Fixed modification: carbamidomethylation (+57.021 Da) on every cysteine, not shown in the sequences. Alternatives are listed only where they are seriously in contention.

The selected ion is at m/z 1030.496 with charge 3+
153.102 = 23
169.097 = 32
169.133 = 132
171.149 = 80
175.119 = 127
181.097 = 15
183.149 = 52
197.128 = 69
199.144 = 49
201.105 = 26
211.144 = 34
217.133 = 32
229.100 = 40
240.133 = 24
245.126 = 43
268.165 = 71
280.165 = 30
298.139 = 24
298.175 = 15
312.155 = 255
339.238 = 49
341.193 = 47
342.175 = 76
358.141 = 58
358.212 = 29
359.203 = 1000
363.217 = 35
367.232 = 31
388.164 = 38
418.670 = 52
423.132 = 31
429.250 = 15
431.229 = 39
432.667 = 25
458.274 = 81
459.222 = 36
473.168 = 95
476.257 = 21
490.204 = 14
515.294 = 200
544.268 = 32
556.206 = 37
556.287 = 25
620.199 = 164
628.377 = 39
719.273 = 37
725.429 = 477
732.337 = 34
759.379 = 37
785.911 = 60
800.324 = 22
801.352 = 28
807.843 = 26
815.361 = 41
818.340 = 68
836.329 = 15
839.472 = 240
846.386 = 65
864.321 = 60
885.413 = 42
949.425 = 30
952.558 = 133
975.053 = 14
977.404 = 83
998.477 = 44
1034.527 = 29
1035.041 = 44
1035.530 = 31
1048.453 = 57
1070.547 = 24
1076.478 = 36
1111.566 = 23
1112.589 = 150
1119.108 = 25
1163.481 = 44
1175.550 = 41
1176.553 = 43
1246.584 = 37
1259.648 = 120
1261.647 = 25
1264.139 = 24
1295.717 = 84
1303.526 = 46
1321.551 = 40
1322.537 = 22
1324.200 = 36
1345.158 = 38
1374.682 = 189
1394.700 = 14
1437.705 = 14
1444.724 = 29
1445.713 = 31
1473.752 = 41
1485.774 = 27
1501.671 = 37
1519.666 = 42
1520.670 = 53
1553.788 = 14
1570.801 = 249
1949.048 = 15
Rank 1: VVPMEDM[+15.9949]PFLADGTPVDFCLNPLGVPSR 0.80; alternatively VVPM[+15.9949]EDMPFLADGTPVDFCLNPLGVPSR 0.20
These differ only in where the modification sits.
From protein: DNA-directed RNA polymerase subunit beta (rpoB, Q5LMQ5)
Residues: 1111-1138
Interpreted peaks for the leading candidate: 169.133: internal VP-CO; 171.149: a2+; 175.119: y1+; 183.149: internal PL-CO; 197.128: internal VP; 199.144: b2+; 201.105: internal PM-CO; 211.144: internal PL; 229.100: internal PM; 245.126: y2-NH3+; 268.165: internal PLG; 280.165: internal TPV-H2O; 298.175: internal TPV; 312.155: internal PVD; 341.193: y3-H2O+; 342.175: y3-NH3+; 358.141: internal PME; 358.212: internal PFL; 359.203: y3+; 363.217: y7++; 367.232: internal PLGV; 388.164: internal CLN; 423.132: internal DFC; 429.250: internal PFLA; 458.274: y4+; 459.222: internal PVDF; 473.168: internal PMED; 515.294: y5+; 628.377: y6+; 725.429: y7+; 732.337: internal PVDFCL; 785.911: y14++; 800.324: b7-H2O+; 818.340: b7+; 839.472: y8+; 952.558: y9+; 1112.589: y10+; 1175.550: b10+; 1176.553: b10+ isotope; 1246.584: b11+; 1259.648: y11+; 1374.682: y12+; 1473.752: y13+; 1501.671: b14-H2O+; 1519.666: b14+; 1520.670: b14+ isotope; 1553.788: y14-NH3+; 1570.801: y14+

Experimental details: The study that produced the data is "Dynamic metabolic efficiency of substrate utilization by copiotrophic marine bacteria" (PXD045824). The study covers Alteromonas macleodii and Ruegeria pomeroyi DSS-3. Experimental condition: strain: DSS-3; material: cells; medium: acetate. The peptides result from digestion with trypsin. The peptides were measured on Orbitrap Fusion.